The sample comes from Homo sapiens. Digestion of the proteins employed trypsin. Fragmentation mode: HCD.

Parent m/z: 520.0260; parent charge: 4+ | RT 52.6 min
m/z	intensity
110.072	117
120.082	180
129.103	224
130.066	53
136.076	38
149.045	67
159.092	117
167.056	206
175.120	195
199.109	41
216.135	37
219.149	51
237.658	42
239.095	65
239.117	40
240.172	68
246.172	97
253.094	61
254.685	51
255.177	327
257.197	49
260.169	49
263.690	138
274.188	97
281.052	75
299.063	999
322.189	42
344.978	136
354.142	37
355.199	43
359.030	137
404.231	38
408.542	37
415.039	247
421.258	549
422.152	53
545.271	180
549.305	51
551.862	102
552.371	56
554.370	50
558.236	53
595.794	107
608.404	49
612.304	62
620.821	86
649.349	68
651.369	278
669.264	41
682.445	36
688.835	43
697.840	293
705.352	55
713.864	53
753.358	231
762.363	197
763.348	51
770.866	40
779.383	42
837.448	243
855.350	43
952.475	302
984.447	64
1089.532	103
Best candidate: KKPTVEGFTHDWMVFVR
Probability correct: 0.99
Theoretical neutral mass: 2076.0615 Da
Mass error: +6.4 ppm
Protein match: Protein AF-9 (MLLT3, P42568)
Residues: 21-37
Measured neutral mass: 2076.075 Da
Order not fixed by the main ion series: P3-V5, G7-F8
Peak annotations: 175.120 -> y1, 274.188 -> y2, 421.258 -> y3, 651.369 -> y5, 837.448 -> y6, 952.475 -> y7, 1089.532 -> y8, 545.271 -> y8++, 595.794 -> y9++, 697.840 -> y11++, 762.363 -> y12++, 257.197 -> b2, 129.103 -> b2++, 554.370 -> b5, 620.821 -> b11++, 713.864 -> b12++, 779.383 -> b13++, 404.231 -> y3-NH3, 688.835 -> y11-H2O++, 753.358 -> y12-H2O++, 240.172 -> b2-NH3, 219.149 -> b4-H2O++, 612.304 -> b11-NH3++, 705.352 -> b12-NH3++, 770.866 -> b13-NH3++, 199.109 -> int. PT, 239.117 -> int. TH, 253.094 -> int. HD, 354.142 -> int. THD, 110.072 -> imm. H, 120.082 -> imm. F, 159.092 -> imm. W